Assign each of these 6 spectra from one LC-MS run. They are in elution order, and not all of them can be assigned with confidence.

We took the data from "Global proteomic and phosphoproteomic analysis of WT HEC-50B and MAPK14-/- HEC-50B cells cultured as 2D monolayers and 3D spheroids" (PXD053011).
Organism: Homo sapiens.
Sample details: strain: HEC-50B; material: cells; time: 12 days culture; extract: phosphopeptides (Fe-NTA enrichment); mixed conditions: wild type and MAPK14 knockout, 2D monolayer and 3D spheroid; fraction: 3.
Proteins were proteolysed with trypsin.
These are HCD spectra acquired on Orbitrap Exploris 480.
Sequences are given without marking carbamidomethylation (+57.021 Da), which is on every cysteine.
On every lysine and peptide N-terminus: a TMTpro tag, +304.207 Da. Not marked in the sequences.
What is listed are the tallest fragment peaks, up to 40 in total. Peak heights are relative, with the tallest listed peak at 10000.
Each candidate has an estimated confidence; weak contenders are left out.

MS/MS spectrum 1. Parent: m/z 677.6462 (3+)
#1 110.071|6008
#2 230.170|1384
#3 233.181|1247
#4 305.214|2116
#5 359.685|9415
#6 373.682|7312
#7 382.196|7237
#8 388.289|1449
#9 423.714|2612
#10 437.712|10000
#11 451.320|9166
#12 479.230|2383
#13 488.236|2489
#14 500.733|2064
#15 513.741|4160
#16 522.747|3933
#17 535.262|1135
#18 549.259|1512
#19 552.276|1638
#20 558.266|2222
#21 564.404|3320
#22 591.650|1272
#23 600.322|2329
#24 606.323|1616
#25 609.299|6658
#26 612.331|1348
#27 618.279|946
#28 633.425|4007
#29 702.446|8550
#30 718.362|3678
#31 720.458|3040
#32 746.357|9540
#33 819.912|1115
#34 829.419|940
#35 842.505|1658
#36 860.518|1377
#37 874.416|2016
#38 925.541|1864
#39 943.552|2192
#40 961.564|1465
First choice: SCGHQTS(ph)ASS(ph)LK (weak); or SCGHQT(ph)SASS(ph)LK (weak)
The site of the modification is ambiguous.
Peak identities for the first candidate:
110.071,immonium H
305.214,tag ion
373.682,b_4^2
437.712,b_5^2
451.320,y_1
479.230,b_6-H2O^2
488.236,b_6^2
522.747,b_7-H3PO4^2
552.276,b_2
558.266,b_8-H3PO4^2
564.404,y_2
609.299,b_3
633.425,y_3-H3PO4
718.362,a_4
720.458,y_4-H3PO4
746.357,b_4
874.416,b_5

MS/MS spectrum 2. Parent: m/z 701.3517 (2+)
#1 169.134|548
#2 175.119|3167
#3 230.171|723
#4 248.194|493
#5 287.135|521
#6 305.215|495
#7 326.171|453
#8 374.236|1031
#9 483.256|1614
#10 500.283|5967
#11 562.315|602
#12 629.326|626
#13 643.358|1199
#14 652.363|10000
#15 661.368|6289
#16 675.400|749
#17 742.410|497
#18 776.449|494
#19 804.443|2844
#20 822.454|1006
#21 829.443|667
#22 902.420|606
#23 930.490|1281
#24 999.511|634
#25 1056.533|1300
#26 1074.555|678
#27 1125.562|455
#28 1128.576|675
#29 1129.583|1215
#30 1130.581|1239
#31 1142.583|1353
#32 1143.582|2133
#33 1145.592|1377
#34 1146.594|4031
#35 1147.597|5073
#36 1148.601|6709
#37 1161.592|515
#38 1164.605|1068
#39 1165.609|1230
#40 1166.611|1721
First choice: S(ph)TSLEPVER (very strong)
Theoretical neutral mass: 1400.6873 Da | Precursor error: +1.1 ppm | Bonds covered: 6 of 8 | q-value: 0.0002
Peak identities:
175.119,y_1
287.135,y_2-NH3
305.215,tag ion
326.171,int EPV
483.256,y_4-NH3
500.283,y_4
562.315,b_3-H3PO4
629.326,y_5
652.363,precursor-H3PO4^2
675.400,b_4-H3PO4
742.410,y_6
804.443,b_5-H3PO4
829.443,y_7
902.420,b_5
930.490,y_8

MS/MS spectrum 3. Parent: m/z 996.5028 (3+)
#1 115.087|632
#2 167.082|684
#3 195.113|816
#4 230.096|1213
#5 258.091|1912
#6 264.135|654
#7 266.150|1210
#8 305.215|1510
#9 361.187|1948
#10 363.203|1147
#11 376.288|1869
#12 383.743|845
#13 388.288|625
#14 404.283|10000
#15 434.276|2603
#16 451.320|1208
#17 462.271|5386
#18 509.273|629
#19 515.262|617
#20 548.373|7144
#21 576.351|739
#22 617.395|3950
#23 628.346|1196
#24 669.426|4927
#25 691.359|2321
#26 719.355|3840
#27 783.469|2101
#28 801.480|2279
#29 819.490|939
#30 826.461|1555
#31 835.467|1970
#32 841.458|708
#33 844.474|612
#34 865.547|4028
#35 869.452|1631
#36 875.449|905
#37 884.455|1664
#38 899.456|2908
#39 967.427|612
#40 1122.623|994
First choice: VPPAPVPCPPPS(ph)PGPSAVPSS(ph)PK (weak); or VPPAPVPCPPPSPGPS(ph)AVPSS(ph)PK (very weak)
The site of the modification is ambiguous.
Peak identities for the first candidate:
195.113,int PP
230.096,int PC-CO
258.091,int PC
266.150,int PPA
305.215,tag ion
363.203,int PPAP
376.288,a_1
404.283,b_1
451.320,y_1
462.271,int PPAPV
509.273,int PGPSAV
548.373,y_2
617.395,y_3-H3PO4
669.426,b_4
801.480,y_5-H3PO4
865.547,b_6
884.455,y_15-H3PO4^2
899.456,y_5
1122.623,b_8

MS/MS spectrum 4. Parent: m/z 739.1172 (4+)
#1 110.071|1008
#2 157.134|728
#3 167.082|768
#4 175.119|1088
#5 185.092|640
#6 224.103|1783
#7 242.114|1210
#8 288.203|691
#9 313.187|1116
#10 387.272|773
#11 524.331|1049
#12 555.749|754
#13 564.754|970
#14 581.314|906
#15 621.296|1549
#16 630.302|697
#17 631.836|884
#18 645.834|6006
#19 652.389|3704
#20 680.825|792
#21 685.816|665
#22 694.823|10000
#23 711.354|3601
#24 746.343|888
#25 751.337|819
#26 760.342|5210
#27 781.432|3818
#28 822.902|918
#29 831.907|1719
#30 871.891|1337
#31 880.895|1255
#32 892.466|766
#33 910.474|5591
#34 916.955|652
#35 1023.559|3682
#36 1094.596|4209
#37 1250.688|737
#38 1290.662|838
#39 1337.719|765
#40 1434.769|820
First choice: RQES(ph)SSSLEMPSGVALEEGAHVLR (weak); or RQESS(ph)SSLEMPSGVALEEGAHVLR (very weak); or RQESSS(ph)SLEMPSGVALEEGAHVLR (very weak)
The site of the modification is ambiguous.
Peak identities for the first candidate:
110.071,immonium H
167.082,int PS-H2O
175.119,y_1
185.092,int PS
224.103,int PSG-H2O
242.114,int PSG
288.203,y_2
387.272,y_3
524.331,y_4
564.754,b_7-H2O^2
581.314,b_8-H3PO4^2
621.296,b_8-H2O^2
630.302,b_8^2
645.834,b_9-H3PO4^2
652.389,y_6
685.816,b_9-H2O^2
694.823,b_9^2
711.354,b_10-H3PO4^2
751.337,b_10-H2O^2
760.342,b_10^2
781.432,y_7
831.907,b_13-H3PO4^2
871.891,b_13-H2O^2
880.895,b_13^2
892.466,y_8-H2O
910.474,y_8
916.955,b_15-H3PO4^2
1023.559,y_9
1094.596,y_10
1250.688,y_12
1290.662,b_9-H3PO4
1337.719,y_13
1434.769,y_14

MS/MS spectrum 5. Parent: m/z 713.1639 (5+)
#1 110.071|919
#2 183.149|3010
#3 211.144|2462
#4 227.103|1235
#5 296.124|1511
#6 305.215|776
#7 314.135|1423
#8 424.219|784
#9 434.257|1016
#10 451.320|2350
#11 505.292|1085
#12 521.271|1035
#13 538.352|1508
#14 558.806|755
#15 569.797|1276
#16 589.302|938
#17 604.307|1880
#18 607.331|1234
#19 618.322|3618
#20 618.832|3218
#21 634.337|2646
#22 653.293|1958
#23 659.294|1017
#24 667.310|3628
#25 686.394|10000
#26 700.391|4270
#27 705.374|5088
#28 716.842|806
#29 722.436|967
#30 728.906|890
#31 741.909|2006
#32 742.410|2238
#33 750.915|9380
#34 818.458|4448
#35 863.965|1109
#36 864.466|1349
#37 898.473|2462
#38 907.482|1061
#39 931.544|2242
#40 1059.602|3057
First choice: EAEALLQSMGLTPES(ph)PIVPPPMS(ph)PSSK (weak); or EAEALLQSMGLT(ph)PESPIVPPPMS(ph)PSSK (very weak); or EAEALLQS(ph)MGLTPESPIVPPPMS(ph)PSSK (very weak)
The site of the modification is ambiguous.
Peak identities for the first candidate:
305.215,tag ion
434.257,b_1
451.320,y_1
505.292,b_2
538.352,y_2
558.806,y_8-H3PO4^2
607.331,y_9-H3PO4^2
634.337,b_3
705.374,b_4
722.436,y_4
818.458,b_5
931.544,b_6
1059.602,b_7

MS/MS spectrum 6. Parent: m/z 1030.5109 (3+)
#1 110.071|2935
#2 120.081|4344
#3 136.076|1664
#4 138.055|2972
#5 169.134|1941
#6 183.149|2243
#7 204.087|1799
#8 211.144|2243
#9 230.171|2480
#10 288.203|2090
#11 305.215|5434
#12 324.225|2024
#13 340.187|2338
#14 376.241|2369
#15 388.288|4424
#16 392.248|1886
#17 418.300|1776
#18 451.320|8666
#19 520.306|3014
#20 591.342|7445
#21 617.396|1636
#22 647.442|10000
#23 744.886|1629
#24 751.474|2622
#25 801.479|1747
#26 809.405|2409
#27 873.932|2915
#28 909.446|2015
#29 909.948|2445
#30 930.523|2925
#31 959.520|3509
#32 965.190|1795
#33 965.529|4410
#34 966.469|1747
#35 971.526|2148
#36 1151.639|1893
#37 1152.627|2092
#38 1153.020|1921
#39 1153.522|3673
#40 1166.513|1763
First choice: SQAPLES(ph)S(ph)LDSLGDVFLDSGRK (very weak); or SQAPLES(ph)SLDS(ph)LGDVFLDSGRK (very weak); or SQAPLESS(ph)LDS(ph)LGDVFLDSGRK (very weak)
The site of the modification is ambiguous.
Peak identities for the first candidate:
120.081,immonium F
305.215,tag ion
340.187,int PLE
376.241,y_4^2
392.248,b_1
451.320,y_1
520.306,b_2
591.342,b_3
751.474,y_4
801.479,b_5
930.523,b_6